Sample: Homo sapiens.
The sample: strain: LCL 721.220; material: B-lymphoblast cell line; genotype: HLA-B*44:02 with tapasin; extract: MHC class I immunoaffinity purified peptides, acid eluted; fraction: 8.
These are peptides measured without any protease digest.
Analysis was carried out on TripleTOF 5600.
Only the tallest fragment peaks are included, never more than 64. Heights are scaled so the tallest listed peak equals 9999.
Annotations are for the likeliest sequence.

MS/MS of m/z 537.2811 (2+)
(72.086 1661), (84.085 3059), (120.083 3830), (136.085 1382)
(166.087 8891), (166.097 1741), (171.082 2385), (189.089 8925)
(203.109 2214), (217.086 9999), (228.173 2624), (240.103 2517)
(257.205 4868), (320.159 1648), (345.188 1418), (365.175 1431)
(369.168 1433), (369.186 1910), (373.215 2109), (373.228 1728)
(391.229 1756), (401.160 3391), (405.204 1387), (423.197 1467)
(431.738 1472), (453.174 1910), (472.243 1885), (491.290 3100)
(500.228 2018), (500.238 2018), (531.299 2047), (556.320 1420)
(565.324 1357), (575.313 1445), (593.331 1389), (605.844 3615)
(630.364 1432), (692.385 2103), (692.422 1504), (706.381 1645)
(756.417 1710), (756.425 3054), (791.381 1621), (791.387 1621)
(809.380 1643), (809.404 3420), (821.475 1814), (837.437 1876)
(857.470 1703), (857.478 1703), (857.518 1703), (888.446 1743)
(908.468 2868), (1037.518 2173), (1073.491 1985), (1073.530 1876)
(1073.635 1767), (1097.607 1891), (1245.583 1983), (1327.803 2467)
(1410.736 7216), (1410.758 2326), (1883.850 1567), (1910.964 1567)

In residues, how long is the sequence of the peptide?
Number of residues: 9.

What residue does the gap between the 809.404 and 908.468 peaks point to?
The spacing of 99.064 matches valine (V), whose residue mass is 99.068.

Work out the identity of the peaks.
y(1) +F 166.087 | y(4) +KYV 556.320 | y(6) +TV 756.425 | y(7) +T 857.478 | b(2) +SE 217.086 | b(7) 809.404 | b(7)^2 405.204 | b(8) +V 908.468 | b(4)-H2O 401.160 | b(5)-H2O 500.238 | b(7)-H2O 791.387 | a(2) 189.089 | imm(F) 120.083

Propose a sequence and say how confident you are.
SETTVKYVF (secure, 99%)

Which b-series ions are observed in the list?
b2, b7 and b8.